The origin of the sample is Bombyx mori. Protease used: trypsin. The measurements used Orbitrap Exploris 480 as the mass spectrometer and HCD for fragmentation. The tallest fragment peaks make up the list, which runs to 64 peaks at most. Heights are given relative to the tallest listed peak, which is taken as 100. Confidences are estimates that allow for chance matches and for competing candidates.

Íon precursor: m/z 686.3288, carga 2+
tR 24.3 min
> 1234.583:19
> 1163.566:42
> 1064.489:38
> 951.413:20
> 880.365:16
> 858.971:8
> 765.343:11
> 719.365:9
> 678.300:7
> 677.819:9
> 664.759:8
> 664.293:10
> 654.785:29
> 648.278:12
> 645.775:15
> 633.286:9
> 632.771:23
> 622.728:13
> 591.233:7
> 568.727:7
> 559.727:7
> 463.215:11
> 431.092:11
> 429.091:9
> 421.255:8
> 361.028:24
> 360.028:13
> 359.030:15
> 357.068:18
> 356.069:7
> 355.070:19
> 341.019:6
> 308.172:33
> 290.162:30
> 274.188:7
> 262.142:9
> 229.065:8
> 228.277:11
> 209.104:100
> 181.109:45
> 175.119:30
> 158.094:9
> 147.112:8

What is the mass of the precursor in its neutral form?
1370.643 Da = 2 × (m/z − 1.00728).

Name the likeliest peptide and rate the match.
{"HAVLADTSNNSDK": "near certain, 99%"}

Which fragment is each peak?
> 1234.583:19 y12
> 1163.566:42 y11
> 1064.489:38 y10
> 951.413:20 y9
> 880.365:16 y8
> 858.971:8 ?
> 765.343:11 y7
> 719.365:9 ?
> 678.300:7 ?
> 677.819:9 precursor-NH3²⁺
> 664.759:8 ?
> 664.293:10 y6
> 654.785:29 ?
> 648.278:12 ?
> 645.775:15 ?
> 633.286:9 ?
> 632.771:23 ?
> 622.728:13 ?
> 591.233:7 ?
> 568.727:7 ?
> 559.727:7 ?
> 463.215:11 y4
> 431.092:11 ?
> 429.091:9 ?
> 421.255:8 b4
> 361.028:24 ?
> 360.028:13 ?
> 359.030:15 ?
> 357.068:18 ?
> 356.069:7 ?
> 355.070:19 ?
> 341.019:6 ?
> 308.172:33 b3
> 290.162:30 b3-H2O
> 274.188:7 ?
> 262.142:9 y2
> 229.065:8 ?
> 228.277:11 ?
> 209.104:100 b2
> 181.109:45 a2
> 175.119:30 ?
> 158.094:9 ?
> 147.112:8 y1